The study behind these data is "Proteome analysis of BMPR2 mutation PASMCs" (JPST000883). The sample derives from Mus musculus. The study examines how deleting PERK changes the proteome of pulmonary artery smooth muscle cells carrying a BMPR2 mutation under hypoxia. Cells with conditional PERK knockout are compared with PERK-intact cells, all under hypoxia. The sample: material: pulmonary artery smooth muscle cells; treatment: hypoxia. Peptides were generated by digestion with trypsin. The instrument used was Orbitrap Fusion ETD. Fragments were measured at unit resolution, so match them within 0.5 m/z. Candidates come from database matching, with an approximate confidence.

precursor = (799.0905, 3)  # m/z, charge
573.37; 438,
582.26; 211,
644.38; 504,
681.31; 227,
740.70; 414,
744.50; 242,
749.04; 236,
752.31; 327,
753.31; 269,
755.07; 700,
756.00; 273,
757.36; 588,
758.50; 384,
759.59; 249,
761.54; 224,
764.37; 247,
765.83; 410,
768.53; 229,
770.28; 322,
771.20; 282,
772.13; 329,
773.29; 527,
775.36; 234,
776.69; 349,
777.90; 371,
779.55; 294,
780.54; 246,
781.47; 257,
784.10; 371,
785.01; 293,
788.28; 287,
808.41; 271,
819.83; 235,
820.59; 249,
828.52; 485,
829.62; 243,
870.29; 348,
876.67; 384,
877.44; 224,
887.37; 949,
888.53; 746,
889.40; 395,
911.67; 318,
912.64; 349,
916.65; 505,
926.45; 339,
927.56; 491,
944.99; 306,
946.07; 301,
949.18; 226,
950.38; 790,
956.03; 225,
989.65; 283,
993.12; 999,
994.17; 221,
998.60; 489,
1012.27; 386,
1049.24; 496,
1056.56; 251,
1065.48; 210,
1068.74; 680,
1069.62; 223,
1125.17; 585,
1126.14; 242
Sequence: NAIDDGCVVPGAGAVEVALAEALIK, probability 90%
Formula: C104H175N27O35S
Error: +1.3 ppm
Share of listed intensity explained: 33%
Bond coverage: 12 of 24
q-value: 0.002
Organism: Mus musculus
Assignments: y5 (573.37), y6 (644.38), y16^2 (755.07), y7 (757.36), b17-H2O^2 (775.36), b8 (788.28), b18^2 (819.83), y8 (828.52), y8 isotope (829.62), b19^2 (876.67), b9 (887.37), y9 (927.56), b22^2 (1012.27), y22^2 (1049.24), y10 (1056.56), b23^2 (1068.74), b24^2 (1125.17)